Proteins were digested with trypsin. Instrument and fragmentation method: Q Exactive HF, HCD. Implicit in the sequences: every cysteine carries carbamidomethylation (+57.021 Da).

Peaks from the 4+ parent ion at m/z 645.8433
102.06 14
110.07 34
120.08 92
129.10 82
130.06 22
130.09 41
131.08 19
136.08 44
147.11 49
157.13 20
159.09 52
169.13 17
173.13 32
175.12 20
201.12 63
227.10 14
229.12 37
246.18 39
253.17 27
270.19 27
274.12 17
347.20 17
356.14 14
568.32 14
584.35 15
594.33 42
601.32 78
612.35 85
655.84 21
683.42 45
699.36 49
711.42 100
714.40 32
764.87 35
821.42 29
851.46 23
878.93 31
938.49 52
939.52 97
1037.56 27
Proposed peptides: {"LRPGSTVLDLMSSWVSHLPEEVK": 0.99}
Mods: none; Explained intensity: 85%; Backbone bonds with an ion: 15 of 22; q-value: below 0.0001; Precursor neutral mass: 2579.344 Da; Order not shown by the fragments: L1-R2, P3-T6, S13-W14, P19-E21
Fragment matches: 102.06 [Imm-E] | 110.07 [Imm-H] | 129.10 [y(1)-H2O] | 130.09 [y(1)-NH3] | 147.11 [y(1)] | 159.09 [Imm-W] | 173.13 [TV-CO internal] | 175.12 [b(3)-H2O++] | 201.12 [TV internal] | 227.10 [PE internal] | 229.12 [LD internal] | 246.18 [y(2)] | 253.17 [b(2)-NH3] | 270.19 [b(2)] | 274.12 [SW internal] | 347.20 [b(7)-H2O++] | 356.14 [PEE internal] | 584.35 [a(6)] | 594.33 [b(6)-H2O] | 601.32 [y(5)] | 612.35 [b(6)] | 655.84 [y(11)++] | 683.42 [a(7)] | 699.36 [y(12)++] | 711.42 [b(7)] | 714.40 [y(6)] | 764.87 [y(13)++] | 821.42 [y(14)++] | 851.46 [y(7)] | 878.93 [y(15)++] | 938.49 [y(8)] | 939.52 [b(9)] | 1037.56 [y(9)]